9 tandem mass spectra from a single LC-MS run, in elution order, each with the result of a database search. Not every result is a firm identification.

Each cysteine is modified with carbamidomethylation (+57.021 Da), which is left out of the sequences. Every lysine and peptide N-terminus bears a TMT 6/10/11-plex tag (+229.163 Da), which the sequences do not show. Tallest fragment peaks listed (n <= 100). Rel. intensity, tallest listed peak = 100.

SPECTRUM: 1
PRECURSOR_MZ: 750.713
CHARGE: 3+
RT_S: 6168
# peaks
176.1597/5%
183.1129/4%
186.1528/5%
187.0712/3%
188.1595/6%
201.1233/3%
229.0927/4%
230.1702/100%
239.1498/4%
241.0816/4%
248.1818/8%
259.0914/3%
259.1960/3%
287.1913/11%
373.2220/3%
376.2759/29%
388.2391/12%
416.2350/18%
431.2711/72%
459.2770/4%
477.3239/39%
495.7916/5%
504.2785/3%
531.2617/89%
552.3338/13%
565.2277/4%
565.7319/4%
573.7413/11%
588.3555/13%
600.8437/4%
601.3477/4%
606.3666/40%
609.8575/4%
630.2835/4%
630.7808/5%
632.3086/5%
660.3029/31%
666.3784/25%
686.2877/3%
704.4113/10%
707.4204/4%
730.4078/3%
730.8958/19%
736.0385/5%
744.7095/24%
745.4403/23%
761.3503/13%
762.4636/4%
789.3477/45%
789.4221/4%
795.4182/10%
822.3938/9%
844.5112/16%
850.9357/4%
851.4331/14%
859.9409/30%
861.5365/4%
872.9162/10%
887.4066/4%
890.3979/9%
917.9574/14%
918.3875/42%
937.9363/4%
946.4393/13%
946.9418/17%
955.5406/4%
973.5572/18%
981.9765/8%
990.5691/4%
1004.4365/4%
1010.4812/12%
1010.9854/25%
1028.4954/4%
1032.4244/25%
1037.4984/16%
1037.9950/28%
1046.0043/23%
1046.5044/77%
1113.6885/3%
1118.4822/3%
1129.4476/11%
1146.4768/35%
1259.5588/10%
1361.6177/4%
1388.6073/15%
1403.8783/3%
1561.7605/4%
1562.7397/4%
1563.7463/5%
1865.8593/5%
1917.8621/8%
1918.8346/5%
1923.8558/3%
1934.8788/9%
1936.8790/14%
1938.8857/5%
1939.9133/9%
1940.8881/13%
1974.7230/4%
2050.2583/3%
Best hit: GEDEEENNLEVRETK as its M+1 isotope [99%]
PTMs: only the fixed ones
Explained intensity: 67%
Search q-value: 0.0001
Annotation: 229.09 is internal NN, 230.17 is whole tag, 241.08 is internal EE-H2O, 259.09 is internal EE, 259.20 is a1, 287.19 is b1, 373.22 is y4-NH3(2+), 376.28 is y1, 388.24 is a2, 416.24 is b2, 431.27 is y5(2+), 477.32 is y2, 495.79 is y6(2+), 531.26 is b3, 552.33 is y7(2+), 588.36 is y3-H2O, 600.84 is y8-NH3(2+), 601.35 is y8-NH3(2+) isotope, 606.37 is y3, 632.31 is a4, 660.30 is b4, 666.38 is y9(2+), 730.90 is y10(2+), 744.71 is precursor-NH3(3+), 745.44 is y4-NH3, 761.35 is a5, 762.46 is y4, 789.35 is b5, 795.42 is y11(2+), 822.39 is b12(2+), 844.51 is y5-NH3, 850.94 is y12-H2O(2+), 851.43 is y12-NH3(2+), 859.94 is y12(2+), 861.54 is y5, 890.40 is a6, 918.39 is b6, 973.56 is y6-NH3, 981.98 is y14(2+), 990.57 is y6, 1004.44 is a7, 1032.42 is b7, 1118.48 is a8, 1129.45 is b8-NH3, 1146.48 is b8, 1259.56 is b9, 1388.61 is b10

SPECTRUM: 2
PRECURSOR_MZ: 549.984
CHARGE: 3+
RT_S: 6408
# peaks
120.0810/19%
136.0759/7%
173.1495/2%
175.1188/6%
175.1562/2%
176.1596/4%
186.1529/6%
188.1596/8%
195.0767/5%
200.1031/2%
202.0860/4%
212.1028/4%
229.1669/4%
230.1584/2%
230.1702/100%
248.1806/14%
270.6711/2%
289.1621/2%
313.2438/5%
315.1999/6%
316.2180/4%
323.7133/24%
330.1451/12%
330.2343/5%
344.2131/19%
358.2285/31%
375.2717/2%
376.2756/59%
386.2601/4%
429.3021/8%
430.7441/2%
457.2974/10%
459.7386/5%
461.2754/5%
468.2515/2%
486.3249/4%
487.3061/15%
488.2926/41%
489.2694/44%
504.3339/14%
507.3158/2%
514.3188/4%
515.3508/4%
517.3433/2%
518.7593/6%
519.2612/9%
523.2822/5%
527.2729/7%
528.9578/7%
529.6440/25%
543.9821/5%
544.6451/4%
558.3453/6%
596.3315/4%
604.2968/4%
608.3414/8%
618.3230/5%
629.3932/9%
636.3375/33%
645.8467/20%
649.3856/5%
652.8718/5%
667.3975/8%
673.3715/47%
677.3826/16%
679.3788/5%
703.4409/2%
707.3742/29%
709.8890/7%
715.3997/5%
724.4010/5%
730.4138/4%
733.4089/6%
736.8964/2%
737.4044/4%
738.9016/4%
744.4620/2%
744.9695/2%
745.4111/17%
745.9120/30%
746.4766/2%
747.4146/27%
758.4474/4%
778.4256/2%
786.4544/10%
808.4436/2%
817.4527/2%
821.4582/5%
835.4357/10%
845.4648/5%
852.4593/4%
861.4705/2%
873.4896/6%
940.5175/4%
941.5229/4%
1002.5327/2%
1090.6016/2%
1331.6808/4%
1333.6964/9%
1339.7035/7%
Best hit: NITDLSENRK [99%]
PTMs: only the fixed ones
Explained intensity: 38%
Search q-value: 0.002
Annotation: 230.17 is whole tag, 315.20 is y3-NH3(2+), 316.22 is a1, 323.71 is y3(2+), 344.21 is b1, 376.28 is y1, 429.30 is a2, 457.30 is b2, 488.29 is y6(2+), 515.35 is y2-NH3, 543.98 is precursor-H2O(3+), 558.35 is b3, 596.33 is y8(2+), 629.39 is y3-NH3, 652.87 is y9(2+), 673.37 is b4, 786.45 is b5, 845.46 is y5-NH3, 873.49 is b6, 1002.53 is b7, 1090.60 is y7

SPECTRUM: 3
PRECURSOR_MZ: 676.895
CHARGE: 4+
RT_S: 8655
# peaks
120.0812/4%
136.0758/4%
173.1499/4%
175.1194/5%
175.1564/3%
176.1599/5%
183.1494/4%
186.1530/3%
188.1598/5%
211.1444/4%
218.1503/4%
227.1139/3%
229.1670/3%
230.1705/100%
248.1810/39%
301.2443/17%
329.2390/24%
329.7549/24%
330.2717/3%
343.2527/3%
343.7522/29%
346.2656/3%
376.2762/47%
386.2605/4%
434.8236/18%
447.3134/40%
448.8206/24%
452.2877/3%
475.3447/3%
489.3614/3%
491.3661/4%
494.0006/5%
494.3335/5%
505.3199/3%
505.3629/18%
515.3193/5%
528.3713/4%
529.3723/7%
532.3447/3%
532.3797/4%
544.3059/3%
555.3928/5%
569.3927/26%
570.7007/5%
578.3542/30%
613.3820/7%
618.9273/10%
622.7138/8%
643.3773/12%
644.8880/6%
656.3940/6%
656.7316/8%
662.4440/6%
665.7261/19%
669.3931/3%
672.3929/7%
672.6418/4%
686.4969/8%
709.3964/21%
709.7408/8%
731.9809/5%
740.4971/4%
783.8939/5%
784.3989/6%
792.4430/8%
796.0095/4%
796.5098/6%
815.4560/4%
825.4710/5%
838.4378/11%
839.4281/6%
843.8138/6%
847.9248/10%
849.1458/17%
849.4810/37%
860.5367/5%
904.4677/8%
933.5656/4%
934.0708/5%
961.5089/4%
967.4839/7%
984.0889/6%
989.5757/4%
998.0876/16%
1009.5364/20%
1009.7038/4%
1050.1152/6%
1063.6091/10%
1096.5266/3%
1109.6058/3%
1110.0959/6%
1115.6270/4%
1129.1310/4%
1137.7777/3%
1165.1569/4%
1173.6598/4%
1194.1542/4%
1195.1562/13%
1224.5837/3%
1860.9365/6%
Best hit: VKPLLQVSRQEEEMMAK as its M+1 isotope [99%]
PTMs: only the fixed ones
Explained intensity: 62%
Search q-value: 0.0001
Annotation: 183.15 is internal PL-CO, 211.14 is internal PL, 230.17 is whole tag, 301.24 is a1, 329.24 is b1, 343.75 is b2(2+), 376.28 is y1, 447.31 is y2, 448.82 is b4(2+), 452.29 is internal PLLQ, 494.00 is b9(3+), 494.33 is b9(3+) isotope, 505.36 is b5(2+), 569.39 is b6(2+), 578.35 is y3, 618.93 is b7(2+), 622.71 is b12(3+), 662.44 is b8(2+), 665.73 is b13(3+), 672.39 is precursor-NH3(4+), 672.64 is precursor-NH3(4+) isotope, 686.50 is b2, 709.40 is y4, 731.98 is b9-NH3(2+), 740.50 is b9(2+), 783.89 is y11(2+), 784.40 is y11(2+) isotope, 792.44 is y16(3+), 796.01 is b10-NH3(2+), 796.51 is b10-NH3(2+) isotope, 838.44 is y5, 847.92 is y12(2+), 860.54 is b11-NH3(2+), 904.47 is y13(2+), 933.57 is b12(2+), 934.07 is b12(2+) isotope, 967.48 is y6, 989.58 is b13-NH3(2+), 998.09 is b13(2+), 1009.54 is y15(2+), 1063.61 is b14(2+), 1096.53 is y7, 1129.13 is b15(2+), 1137.78 is b6, 1224.58 is y8

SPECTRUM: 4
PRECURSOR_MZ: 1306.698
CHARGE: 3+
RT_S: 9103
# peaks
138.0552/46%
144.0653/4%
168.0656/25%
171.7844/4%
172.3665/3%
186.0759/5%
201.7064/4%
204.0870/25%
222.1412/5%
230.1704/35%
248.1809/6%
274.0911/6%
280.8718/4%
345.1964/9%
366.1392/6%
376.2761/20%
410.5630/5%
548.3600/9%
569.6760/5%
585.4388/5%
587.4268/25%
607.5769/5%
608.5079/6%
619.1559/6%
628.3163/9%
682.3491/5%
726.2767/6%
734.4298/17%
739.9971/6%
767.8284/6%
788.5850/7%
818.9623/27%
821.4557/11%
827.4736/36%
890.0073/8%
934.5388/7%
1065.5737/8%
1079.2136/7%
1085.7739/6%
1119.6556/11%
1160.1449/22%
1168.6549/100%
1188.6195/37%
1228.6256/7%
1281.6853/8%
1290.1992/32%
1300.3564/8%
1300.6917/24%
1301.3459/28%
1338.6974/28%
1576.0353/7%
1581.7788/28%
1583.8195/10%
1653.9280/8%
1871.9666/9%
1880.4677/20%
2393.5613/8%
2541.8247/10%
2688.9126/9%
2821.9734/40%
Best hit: KPRPTRAEGSDVANAVLDGADCIMLSGETAK as its M+1 isotope [90%]
PTMs: only the fixed ones
Explained intensity: 52%
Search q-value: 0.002
Annotation: 230.17 is whole tag, 376.28 is y1, 548.36 is y3, 587.43 is b1, 734.43 is y5, 818.96 is b11-NH3(2+), 821.46 is y6, 827.47 is b11(2+), 934.54 is y7, 1065.57 is y8, 1160.14 is b18-NH3(2+), 1168.65 is b18(2+), 1281.69 is b21-NH3(2+), 1290.20 is b21(2+), 1300.36 is precursor-H2O(3+), 1300.69 is precursor-NH3(3+), 1338.70 is y10, 1581.78 is y13, 1583.82 is b26-NH3(2+), 1653.93 is b11

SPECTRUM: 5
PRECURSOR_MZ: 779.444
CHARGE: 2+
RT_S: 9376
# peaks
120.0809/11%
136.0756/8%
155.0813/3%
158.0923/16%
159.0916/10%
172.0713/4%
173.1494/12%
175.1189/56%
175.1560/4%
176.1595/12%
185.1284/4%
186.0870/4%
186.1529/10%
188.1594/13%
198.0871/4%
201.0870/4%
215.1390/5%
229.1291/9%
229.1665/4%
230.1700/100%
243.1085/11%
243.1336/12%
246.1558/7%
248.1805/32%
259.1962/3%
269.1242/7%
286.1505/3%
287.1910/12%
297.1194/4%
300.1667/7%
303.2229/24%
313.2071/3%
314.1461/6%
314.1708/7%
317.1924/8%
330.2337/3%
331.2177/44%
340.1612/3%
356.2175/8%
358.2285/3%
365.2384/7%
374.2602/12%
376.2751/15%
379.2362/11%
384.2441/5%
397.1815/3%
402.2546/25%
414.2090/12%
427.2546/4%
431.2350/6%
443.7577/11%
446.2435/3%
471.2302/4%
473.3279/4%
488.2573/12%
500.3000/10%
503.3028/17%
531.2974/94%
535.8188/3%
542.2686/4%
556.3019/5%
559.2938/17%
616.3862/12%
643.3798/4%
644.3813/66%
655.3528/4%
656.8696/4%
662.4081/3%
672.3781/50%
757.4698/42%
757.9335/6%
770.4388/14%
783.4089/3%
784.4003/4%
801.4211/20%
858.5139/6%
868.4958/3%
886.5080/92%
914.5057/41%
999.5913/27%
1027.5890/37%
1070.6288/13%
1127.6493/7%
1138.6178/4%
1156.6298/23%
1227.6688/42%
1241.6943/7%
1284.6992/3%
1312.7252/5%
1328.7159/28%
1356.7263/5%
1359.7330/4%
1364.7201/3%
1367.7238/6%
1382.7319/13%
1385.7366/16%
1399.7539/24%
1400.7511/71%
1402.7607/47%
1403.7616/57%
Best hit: TAEILELAGNAAR [99%]
PTMs: only the fixed ones
Explained intensity: 67%
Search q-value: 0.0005
Annotation: 158.09 is y1-NH3, 172.07 is internal GN, 175.12 is y1, 185.13 is internal LA, 186.09 is internal NA, 201.09 is internal AE, 215.14 is internal EI-CO, 229.13 is y2-NH3, 230.17 is whole tag, 243.11 is internal AGN, 243.13 is internal EI, 246.16 is y2, 300.17 is y3-NH3, 303.22 is a1, 314.15 is internal AGNA, 314.17 is internal AEI, 317.19 is y3, 331.22 is b1, 356.22 is internal EIL, 374.26 is a2, 384.24 is b2-H2O, 402.25 is b2, 414.21 is y4-NH3, 427.25 is internal AEIL, 431.24 is y4, 471.23 is y5-NH3, 488.26 is y5, 503.30 is a3, 531.30 is b3, 542.27 is y6-NH3, 559.29 is y6, 616.39 is a4, 644.38 is b4, 655.35 is y7-NH3, 672.38 is y7, 757.47 is b5, 770.44 is precursor-H2O(2+), 783.41 is y8-H2O, 784.40 is y8-NH3, 801.42 is y8, 858.51 is a6, 868.50 is b6-H2O, 886.51 is b6, 914.51 is y9, 999.59 is b7, 1027.59 is y10, 1070.63 is b8, 1127.65 is b9, 1138.62 is y11-H2O, 1156.63 is y11, 1227.67 is y12, 1241.69 is b10, 1312.73 is b11

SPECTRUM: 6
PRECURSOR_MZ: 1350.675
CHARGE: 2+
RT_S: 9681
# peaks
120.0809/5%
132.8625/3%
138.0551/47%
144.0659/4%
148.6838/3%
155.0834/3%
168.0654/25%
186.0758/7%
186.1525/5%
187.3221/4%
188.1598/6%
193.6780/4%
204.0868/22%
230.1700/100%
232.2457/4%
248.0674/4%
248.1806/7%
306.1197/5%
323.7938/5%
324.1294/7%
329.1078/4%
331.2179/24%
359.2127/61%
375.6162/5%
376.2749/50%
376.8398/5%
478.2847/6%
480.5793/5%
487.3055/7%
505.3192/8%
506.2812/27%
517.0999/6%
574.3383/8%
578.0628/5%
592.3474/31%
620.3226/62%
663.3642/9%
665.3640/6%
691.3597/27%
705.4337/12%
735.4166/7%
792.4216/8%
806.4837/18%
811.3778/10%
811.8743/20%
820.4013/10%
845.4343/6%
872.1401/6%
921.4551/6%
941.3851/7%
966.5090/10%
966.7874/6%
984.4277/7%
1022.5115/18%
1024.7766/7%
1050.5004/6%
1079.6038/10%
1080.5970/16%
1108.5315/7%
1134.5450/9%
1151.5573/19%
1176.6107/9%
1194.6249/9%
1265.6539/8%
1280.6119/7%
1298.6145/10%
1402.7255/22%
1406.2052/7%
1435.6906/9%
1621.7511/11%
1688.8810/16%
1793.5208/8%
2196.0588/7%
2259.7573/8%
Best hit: EFNAETFT[Dehydrated]FHADICTLSEK [80%] or EFNAET[Dehydrated]FTFHADICTLSEK [5%] or other [15%]
Positional isomers that this scan does not fully resolve.
Annotation, taking the likeliest candidate: 120.08 is Imm-F, 230.17 is whole tag, 324.13 is internal HAD, 331.22 is a1, 359.21 is b1, 376.27 is y1, 478.28 is a2, 487.31 is y2-H2O, 505.32 is y2, 506.28 is b2, 574.34 is y3-H2O, 592.35 is y3, 620.32 is b3, 663.36 is a4, 691.36 is b4, 705.43 is y4, 806.48 is y5, 811.38 is b12(2+), 811.87 is b12(2+) isotope, 820.40 is b5, 921.46 is b6, 966.51 is y6, 1050.50 is b7-H2O, 1079.60 is y7, 1134.55 is b8-NH3, 1151.56 is b8, 1176.61 is y8-H2O, 1194.62 is y8, 1265.65 is y9, 1280.61 is b9-H2O, 1298.61 is b9, 1402.73 is y10, 1435.69 is b10, 1621.75 is b12

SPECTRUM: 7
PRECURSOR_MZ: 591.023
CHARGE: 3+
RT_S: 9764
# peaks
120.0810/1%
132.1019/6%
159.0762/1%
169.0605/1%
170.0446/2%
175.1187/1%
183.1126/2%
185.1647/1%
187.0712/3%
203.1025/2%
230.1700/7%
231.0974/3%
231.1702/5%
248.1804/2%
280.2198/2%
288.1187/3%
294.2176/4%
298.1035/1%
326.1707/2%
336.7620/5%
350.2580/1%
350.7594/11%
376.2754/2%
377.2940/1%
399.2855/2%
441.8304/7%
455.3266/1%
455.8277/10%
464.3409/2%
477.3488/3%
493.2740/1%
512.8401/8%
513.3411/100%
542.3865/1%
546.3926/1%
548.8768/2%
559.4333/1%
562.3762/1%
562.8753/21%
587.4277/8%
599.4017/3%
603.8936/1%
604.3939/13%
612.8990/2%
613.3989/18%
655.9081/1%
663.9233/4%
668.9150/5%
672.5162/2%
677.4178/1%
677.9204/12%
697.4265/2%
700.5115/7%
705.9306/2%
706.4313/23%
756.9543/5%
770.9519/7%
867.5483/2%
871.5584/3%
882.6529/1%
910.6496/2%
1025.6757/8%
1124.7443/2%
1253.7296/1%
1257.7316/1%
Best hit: KLPIDVTEGEVI [99%]
PTMs: only the fixed ones
Explained intensity: 79%
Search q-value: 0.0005
Annotation: 132.10 is y1, 159.08 is internal EG-CO, 169.06 is internal EG-H2O, 187.07 is internal EG, 203.10 is internal TE-CO, 230.17 is whole tag, 231.10 is internal TE, 231.17 is y2, 288.12 is internal TEG, 294.22 is b1(2+), 326.17 is internal PID, 350.76 is b2(2+), 399.29 is b3(2+), 455.83 is b4(2+), 513.34 is b5(2+), 559.43 is a1, 562.88 is b6(2+), 587.43 is b1, 604.39 is b7-H2O(2+), 613.40 is b7(2+), 668.92 is b8-H2O(2+), 672.52 is a2, 677.92 is b8(2+), 697.43 is b9-H2O(2+), 700.51 is b2, 706.43 is b9(2+), 770.95 is b10(2+), 882.65 is a4, 910.65 is b4, 1025.68 is b5, 1124.74 is b6

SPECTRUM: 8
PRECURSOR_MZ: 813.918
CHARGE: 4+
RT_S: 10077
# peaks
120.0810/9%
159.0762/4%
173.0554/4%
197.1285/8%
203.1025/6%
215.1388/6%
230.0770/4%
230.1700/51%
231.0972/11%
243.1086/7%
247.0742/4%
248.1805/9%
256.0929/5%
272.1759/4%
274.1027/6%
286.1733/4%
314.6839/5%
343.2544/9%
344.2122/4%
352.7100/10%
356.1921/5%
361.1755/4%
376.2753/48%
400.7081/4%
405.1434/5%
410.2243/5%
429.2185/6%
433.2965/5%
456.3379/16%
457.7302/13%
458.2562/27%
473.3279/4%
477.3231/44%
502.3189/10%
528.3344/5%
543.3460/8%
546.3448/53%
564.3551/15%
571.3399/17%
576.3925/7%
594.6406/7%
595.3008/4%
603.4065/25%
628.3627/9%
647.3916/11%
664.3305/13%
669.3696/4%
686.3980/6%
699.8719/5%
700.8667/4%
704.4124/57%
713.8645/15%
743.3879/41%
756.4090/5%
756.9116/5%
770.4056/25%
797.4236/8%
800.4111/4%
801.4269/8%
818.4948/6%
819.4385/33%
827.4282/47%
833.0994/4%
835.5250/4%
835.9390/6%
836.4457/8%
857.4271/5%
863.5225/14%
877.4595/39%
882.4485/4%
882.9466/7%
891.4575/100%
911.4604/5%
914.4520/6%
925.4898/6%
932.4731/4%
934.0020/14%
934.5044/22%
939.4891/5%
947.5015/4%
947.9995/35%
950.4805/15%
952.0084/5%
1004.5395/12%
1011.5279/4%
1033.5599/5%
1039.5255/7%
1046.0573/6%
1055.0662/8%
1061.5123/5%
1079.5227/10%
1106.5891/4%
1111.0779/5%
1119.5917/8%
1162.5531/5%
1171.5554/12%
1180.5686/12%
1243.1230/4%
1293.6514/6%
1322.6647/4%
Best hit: GGNIGDGGGAADRVINQILTEM[Oxidation]DGMSTK as its M+1 isotope [70%] or GGNIGDGGGAADRVINQILTEMDGM[Oxidation]STK as its M+1 isotope [25%]
Positional isomers that this scan does not fully resolve.
Annotation, taking the likeliest candidate: 173.06 is internal GD, 197.13 is internal LT-H2O, 203.10 is internal TE-CO, 215.14 is internal LT, 230.08 is internal GDG, 230.17 is whole tag, 231.10 is internal TE, 243.11 is internal NQ, 344.21 is b2, 356.19 is internal INQ, 376.28 is y1, 458.26 is b3, 477.32 is y2, 543.35 is a4, 546.34 is y3-H2O, 564.36 is y3, 571.34 is b4, 628.36 is b5, 664.33 is b13(2+), 713.86 is b14(2+), 743.39 is b6, 770.41 is b15(2+), 800.41 is b7, 827.43 is b16(2+), 857.43 is b8, 882.45 is b17-H2O(2+), 882.95 is b17-NH3(2+), 891.46 is b17(2+), 914.45 is b9, 939.49 is b18-NH3(2+), 948.00 is b18(2+), 950.48 is y7-CH4SO, 1004.54 is b19(2+), 1046.06 is b20-H2O(2+), 1055.07 is b20(2+), 1079.52 is y8-CH4SO, 1111.08 is b21-NH3(2+), 1119.59 is b21(2+), 1171.56 is b12, 1180.57 is y9-CH4SO, 1293.65 is y10-CH4SO

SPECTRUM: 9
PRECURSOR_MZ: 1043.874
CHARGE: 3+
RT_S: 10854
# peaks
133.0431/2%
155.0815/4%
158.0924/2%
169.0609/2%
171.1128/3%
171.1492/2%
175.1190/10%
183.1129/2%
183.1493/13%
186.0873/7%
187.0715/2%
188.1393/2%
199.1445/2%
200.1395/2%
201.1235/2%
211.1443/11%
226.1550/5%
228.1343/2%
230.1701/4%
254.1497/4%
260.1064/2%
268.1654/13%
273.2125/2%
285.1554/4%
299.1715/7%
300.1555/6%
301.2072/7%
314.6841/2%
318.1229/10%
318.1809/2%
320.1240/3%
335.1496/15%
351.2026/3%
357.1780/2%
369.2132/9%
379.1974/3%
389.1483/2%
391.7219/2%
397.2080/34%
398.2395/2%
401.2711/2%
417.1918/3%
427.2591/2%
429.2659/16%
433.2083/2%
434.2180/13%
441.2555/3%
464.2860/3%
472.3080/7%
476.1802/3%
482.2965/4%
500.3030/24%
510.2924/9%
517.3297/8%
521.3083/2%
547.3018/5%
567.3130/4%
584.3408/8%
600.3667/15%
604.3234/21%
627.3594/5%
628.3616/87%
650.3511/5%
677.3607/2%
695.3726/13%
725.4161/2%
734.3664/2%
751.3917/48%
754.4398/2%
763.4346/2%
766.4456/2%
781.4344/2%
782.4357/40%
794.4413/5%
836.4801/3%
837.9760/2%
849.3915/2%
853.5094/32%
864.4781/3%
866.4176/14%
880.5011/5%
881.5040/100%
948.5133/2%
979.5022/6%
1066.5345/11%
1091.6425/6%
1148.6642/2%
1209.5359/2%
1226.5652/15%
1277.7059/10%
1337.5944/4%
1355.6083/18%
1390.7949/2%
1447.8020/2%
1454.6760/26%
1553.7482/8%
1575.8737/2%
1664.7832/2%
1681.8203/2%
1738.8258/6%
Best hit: AQAQPGVPLGELGQVVECSLDFGLVCR as its M+1 isotope [99%]
PTMs: only the fixed ones
Explained intensity: 89%
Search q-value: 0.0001
Annotation: 133.04 is Imm-C(cam), 155.08 is internal PG, 158.09 is y1-NH3, 169.06 is internal GE-H2O, 171.11 is internal LG, 171.15 is internal VV-CO, 175.12 is y1, 183.11 is internal SL-H2O, 183.15 is internal PL-CO, 186.09 is internal GQ, 187.07 is internal GE, 199.14 is internal VV, 200.14 is internal QV-CO, 201.12 is internal SL, 211.14 is internal PL, 228.13 is internal QV, 230.17 is whole tag, 254.15 is internal PGV, 260.11 is internal VC, 268.17 is internal PLG, 273.21 is a1, 285.16 is internal GQV, 299.17 is internal LGQ, 300.16 is internal LGE, 301.21 is b1, 318.12 is y2-NH3, 318.18 is internal FGL, 320.12 is internal DFG, 335.15 is y2, 351.20 is internal PGVP, 357.18 is internal GELG, 389.15 is internal VEC, 397.21 is internal PLGE, 398.24 is internal LGQV, 401.27 is a2, 417.19 is y3-NH3, 429.27 is b2, 433.21 is internal LDFG, 434.22 is y3, 464.29 is internal PGVPL, 472.31 is a3, 476.18 is internal VECS, 482.30 is b3-H2O, 500.30 is b3, 510.29 is internal PLGEL, 521.31 is internal PGVPLG, 547.30 is y4, 567.31 is internal PLGELG, 600.37 is a4, 604.32 is y5, 628.36 is b4, 725.42 is b5, 734.37 is y6-NH3, 751.39 is y6, 754.44 is a6, 782.44 is b6, 849.39 is y7-NH3, 853.51 is a7, 864.48 is b7-NH3, 866.42 is y7, 881.50 is b7, 979.50 is y8, 1066.53 is y9, 1091.64 is b9, 1148.66 is b10, 1209.54 is y10-NH3, 1226.57 is y10, 1277.71 is b11, 1337.59 is y11-H2O, 1355.61 is y11, 1390.79 is b12, 1447.80 is b13, 1454.68 is y12, 1553.75 is y13, 1575.87 is b14, 1664.78 is y14-NH3, 1738.83 is y15

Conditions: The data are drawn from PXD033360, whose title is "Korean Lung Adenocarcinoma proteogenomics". Origin (species): Homo sapiens. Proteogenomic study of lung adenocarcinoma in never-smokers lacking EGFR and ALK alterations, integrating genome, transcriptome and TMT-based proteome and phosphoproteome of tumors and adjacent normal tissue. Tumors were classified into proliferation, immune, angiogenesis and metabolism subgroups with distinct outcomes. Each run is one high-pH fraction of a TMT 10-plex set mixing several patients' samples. Recorded for this sample: material: lung tissue; clinical group: never-smoker lung adenocarcinoma without EGFR or ALK alteration; extract: tryptic peptides, high-pH reversed-phase fraction, global proteome; fraction: 21. Protein cleavage by trypsin. The measurements used Q Exactive as the mass spectrometer and HCD for fragmentation.